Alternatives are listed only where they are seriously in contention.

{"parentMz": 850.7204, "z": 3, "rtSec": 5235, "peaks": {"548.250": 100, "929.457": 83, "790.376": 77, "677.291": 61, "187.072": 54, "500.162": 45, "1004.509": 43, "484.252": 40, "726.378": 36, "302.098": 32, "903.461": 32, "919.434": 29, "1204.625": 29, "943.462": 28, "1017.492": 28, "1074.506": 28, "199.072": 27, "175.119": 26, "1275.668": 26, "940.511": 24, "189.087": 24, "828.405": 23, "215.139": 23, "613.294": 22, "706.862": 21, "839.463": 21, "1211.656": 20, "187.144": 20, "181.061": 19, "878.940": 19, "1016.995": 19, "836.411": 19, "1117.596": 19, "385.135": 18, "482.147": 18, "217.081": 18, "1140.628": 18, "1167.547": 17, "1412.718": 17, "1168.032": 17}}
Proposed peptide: ESGEDFESAWHASLTLLEPM[Oxidation]ER, secure
PTMs: oxidation on M20
Molecular formula: C110H164N28O40S
Calculated monoisotopic mass: 2549.1380 Da
Matched intensity: 83%
Taxon: Ectocarpus siliculosus
Observed mass: 2549.139 Da
Annotated peaks:
m/z 548.25: y4
m/z 790.38: y6
m/z 677.29: y5
m/z 187.07: GE internal
m/z 500.16: b5-H2O
m/z 1004.51: y8
m/z 484.25: y4-CH4SO
m/z 726.38: y6-CH4SO
m/z 302.10: GED internal
m/z 903.46: y7
m/z 1204.63: y10
m/z 943.46: y16^2
m/z 1017.49: y17^2+i
m/z 1074.51: y18^2
m/z 199.07: b2-H2O
m/z 175.12: y1
m/z 1275.67: y11
m/z 940.51: y8-CH4SO
m/z 189.09: a2
m/z 215.14: LT internal
m/z 613.29: y5-CH4SO
m/z 706.86: y12^2
m/z 839.46: y7-CH4SO
m/z 1211.66: y11-CH4SO
m/z 187.14: LT-CO internal
m/z 878.94: y15^2
m/z 1017.00: y17^2
m/z 1117.60: y9
m/z 385.14: b4-H2O
m/z 217.08: b2
m/z 1140.63: y10-CH4SO
m/z 1167.55: y20^2
m/z 1412.72: y12

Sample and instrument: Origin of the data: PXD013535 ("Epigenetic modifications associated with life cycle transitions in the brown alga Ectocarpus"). The sample comes from Ectocarpus siliculosus. Sample conditions: strain: Ec32; material: histones from isolated nuclei; extract: acid-extracted histones, SDS-PAGE gel band, protease digest. The digesting enzyme was trypsin. Acquired on Q Exactive HF-X with HCD.